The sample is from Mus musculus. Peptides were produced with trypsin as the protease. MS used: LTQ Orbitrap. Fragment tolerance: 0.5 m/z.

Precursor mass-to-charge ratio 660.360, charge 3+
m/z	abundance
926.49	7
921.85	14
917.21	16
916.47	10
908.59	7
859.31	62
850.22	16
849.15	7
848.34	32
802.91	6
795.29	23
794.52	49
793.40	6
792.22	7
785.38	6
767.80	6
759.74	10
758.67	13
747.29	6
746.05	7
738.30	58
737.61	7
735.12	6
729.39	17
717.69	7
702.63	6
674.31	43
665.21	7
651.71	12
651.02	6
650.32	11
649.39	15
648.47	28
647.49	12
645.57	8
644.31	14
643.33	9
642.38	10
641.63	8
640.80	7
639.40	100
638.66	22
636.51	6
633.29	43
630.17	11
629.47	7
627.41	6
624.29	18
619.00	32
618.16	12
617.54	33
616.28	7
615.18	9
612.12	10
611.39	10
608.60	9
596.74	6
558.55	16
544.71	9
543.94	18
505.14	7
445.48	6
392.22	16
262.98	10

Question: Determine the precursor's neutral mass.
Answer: 1978.058 Da, from (m/z − 1.00728) × 3.

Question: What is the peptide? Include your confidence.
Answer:
#1 M(+15.99)DELQLFRGDTVLLKGK: 0.99

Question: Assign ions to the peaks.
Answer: 262.98 (b2); 392.22 (b3); 445.48 (y4); 543.94 (y10 2+); 558.55 (y5); 608.60 (y11-H2O 2+); 611.39 (b10 2+); 617.54 (y11 2+); 633.29 (b5); 674.31 (y12 2+); 738.30 (y13 2+); 758.67 (y7); 794.52 (y14 2+); 850.22 (y15-H2O 2+); 859.31 (y15 2+); 916.47 (y16 2+)

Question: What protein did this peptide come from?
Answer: Transitional endoplasmic reticulum ATPase (Vcp, Q01853), residues 46 to 62.

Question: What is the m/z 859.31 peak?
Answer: m/z: 859.31 | Ion: y15 2+ | Description: the last 15 residues (ELQLFRGDTVLLKGK), charge 2+

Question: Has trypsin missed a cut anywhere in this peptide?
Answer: Cleavage did not occur after R8 and K15; the total is 2.

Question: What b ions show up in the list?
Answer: b2, b3, b5 and b10.